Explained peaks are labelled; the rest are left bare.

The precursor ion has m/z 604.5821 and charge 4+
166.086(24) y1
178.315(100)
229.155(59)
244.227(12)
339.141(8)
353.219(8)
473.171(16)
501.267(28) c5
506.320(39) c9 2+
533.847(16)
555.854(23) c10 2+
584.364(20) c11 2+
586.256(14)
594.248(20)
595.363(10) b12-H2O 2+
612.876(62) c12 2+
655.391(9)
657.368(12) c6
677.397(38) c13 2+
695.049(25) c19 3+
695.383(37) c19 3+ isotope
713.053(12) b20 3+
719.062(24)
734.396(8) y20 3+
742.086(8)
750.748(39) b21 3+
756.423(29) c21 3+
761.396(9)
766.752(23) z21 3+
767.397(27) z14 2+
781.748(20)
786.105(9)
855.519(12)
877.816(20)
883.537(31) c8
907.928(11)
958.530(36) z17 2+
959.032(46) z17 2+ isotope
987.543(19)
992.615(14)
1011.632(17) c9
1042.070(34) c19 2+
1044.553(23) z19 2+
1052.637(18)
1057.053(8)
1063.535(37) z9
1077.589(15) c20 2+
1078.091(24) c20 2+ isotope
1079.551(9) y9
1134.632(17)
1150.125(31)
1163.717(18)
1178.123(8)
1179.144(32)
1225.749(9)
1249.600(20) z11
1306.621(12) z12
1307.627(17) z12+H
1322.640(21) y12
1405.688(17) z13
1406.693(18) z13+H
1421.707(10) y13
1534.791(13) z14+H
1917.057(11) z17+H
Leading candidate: TLPDGRIIKVGGERFEAPEALF (prob. 99%)
Modified residues: none
Calculated monoisotopic mass: 2414.2958 Da
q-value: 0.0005
Species: Homo sapiens
Precursor neutral mass: 2414.299 Da

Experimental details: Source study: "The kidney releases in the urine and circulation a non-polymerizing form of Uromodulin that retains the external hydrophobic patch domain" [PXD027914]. The sample was taken from Homo sapiens. The sample: method: Orbitrap Fusion Lumos, chymotrypsin digest, EThcD. Protein cleavage by chymotrypsin. Ions fragmented via EThcD.